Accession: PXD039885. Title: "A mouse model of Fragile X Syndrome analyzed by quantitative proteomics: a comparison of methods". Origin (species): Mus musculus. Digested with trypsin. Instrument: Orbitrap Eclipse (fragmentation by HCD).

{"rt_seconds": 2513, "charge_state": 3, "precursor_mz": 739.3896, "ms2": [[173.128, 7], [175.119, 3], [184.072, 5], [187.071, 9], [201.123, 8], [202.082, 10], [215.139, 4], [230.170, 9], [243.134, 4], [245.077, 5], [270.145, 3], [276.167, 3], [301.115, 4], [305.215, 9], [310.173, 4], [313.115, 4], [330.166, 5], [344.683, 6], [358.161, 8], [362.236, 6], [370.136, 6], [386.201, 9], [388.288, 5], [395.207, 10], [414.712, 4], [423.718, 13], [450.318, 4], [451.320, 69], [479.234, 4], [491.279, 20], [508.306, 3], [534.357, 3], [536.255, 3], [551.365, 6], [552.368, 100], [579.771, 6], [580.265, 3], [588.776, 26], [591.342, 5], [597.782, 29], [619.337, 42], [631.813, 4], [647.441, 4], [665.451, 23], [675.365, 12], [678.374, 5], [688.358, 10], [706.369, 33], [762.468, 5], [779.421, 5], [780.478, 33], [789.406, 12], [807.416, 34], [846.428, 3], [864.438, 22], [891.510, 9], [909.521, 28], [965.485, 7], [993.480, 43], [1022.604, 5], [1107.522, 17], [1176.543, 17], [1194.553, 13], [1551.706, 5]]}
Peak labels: 173.13 = internal-SL-CO, 184.07 = internal-NS-H2O, 187.07 = internal-GE, 201.12 = internal-SL, 202.08 = internal-NS, 215.14 = internal-LT, 243.13 = internal-LE, 245.08 = internal-ED, 301.12 = internal-GEN, 305.22 = cleaved tag, 330.17 = internal-SLE, 358.16 = internal-LED, 362.24 = b1, 451.32 = y1, 491.28 = b2, 534.36 = y2-H2O, 552.37 = y2, 591.34 = a3, 619.34 = b3, 647.44 = y3-H2O, 665.45 = y3, 678.37 = a4, 688.36 = b4-H2O, 706.37 = b4, 762.47 = y4-H2O, 779.42 = a5, 780.48 = y4, 789.41 = b5-H2O, 807.42 = b5, 846.43 = b6-H2O, 864.44 = b6, 891.51 = y5-H2O, 909.52 = y5, 965.49 = a7, 993.48 = b7, 1022.60 = y6, 1107.52 = b8, 1176.54 = b9-H2O, 1194.55 = b9, 1551.71 = b12
Match: [TMTpro]-GEQSTGENSLEDLTK[TMTpro] - very high, 99%
Modified residues: a TMTpro tag on the N-terminus and a TMTpro tag on K15
Theoretical neutral mass: 2215.1465 Da
Mass error: +0.2 ppm
Explained intensity: 79%
Protein match: Arf-GAP with SH3 domain, ANK repeat and PH domain-containing protein 1 (Asap1, Q9QWY8)
Protein positions: 440-454
Observed mass: 2215.147 Da